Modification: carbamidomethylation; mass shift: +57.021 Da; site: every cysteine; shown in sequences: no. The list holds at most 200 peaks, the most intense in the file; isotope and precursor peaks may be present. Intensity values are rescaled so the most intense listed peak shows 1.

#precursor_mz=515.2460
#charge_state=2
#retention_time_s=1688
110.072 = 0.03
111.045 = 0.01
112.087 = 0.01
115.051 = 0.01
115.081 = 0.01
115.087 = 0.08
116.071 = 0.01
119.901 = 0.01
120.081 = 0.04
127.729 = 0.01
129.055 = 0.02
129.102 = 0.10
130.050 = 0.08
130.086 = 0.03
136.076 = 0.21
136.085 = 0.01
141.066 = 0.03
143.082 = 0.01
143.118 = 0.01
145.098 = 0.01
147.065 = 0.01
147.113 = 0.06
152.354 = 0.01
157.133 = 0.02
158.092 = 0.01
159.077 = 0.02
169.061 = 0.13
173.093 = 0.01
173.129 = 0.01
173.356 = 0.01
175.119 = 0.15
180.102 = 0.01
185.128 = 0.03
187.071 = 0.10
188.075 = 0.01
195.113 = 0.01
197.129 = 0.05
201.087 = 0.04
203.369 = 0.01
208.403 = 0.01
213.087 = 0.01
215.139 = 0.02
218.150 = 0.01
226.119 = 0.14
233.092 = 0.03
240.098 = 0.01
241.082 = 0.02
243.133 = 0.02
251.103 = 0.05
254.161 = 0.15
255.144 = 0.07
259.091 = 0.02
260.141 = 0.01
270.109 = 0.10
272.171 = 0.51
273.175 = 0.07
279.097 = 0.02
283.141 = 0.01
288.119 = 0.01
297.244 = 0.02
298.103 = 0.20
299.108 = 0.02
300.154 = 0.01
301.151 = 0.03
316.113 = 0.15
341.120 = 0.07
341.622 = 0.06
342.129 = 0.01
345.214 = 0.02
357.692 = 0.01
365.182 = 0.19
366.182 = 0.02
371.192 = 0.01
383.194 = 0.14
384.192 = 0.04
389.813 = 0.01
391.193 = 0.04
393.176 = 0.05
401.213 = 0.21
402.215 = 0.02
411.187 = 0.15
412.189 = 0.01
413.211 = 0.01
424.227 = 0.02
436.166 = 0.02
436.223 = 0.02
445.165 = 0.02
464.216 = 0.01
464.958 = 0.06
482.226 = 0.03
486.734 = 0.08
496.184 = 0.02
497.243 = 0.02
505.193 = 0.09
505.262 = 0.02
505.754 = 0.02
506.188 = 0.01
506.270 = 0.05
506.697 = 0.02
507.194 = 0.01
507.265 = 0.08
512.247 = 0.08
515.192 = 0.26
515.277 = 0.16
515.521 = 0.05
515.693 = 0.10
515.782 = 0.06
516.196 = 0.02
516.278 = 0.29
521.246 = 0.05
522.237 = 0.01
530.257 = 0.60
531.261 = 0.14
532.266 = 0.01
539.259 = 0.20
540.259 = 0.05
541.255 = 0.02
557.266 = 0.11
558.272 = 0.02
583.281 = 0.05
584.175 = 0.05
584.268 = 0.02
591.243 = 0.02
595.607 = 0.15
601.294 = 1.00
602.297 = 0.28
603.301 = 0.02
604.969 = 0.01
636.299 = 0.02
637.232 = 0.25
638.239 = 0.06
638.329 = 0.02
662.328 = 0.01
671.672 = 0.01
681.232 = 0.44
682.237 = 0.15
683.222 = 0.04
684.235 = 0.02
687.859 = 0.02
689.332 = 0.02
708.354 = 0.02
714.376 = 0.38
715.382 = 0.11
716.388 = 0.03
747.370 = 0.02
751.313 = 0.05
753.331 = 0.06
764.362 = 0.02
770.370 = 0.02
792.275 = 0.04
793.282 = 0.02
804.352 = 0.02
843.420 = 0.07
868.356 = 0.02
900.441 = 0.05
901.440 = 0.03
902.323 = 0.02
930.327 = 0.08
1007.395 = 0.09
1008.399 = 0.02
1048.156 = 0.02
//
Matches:
1) EGELAEEPR [very high]
Mods: none
Monoisotopic mass: 1028.4775 Da
Precursor mass error: -0.0 ppm
Bond coverage: 8 of 8
Source protein: Protein naked cuticle homolog 2 (NKD2, Q969F2)
Observed mass: 1028.477 Da
Fragment matches: 112.087 [R-17 immonium], 157.133 [LA-28 internal], 158.092 [y1-17], 159.077 [a2], 169.061 [b2-18], 173.093 [AE-28 internal], 175.119 [y1], 185.128 [LA internal], 187.071 [b2], 188.075 [b2 M+1], 201.087 [AE internal], 215.139 [EL-28 internal], 241.082 [EE-18 internal], 243.133 [EL internal], 254.161 [y2-18], 255.144 [y2-17], 259.091 [EE internal], 272.171 [y2], 273.175 [y2 M+1], 288.119 [a3], 298.103 [b3-18], 299.108 [b3-18 M+1], 300.154 [GEL internal], 301.151 [y5(2+)], 316.113 [b3], 357.692 [y6(2+)], 371.192 [GELA internal], 384.192 [y3-17], 401.213 [y3], 402.215 [y3 M+1], 411.187 [b4-18], 412.189 [b4-18 M+1], 413.211 [y7-18(2+)], 482.226 [b5-18], 512.247 [y4-18], 530.257 [y4], 531.261 [y4 M+1], 532.266 [y4 M+2], 583.281 [y5-18], 584.268 [y5-17], 601.294 [y5], 602.297 [y5 M+1], 603.301 [y5 M+2], 714.376 [y6], 715.382 [y6 M+1], 716.388 [y6 M+2], 843.420 [y7], 900.441 [y8], 901.440 [y8 M+1]

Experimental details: Species: Homo sapiens. The fragmentation method was HCD.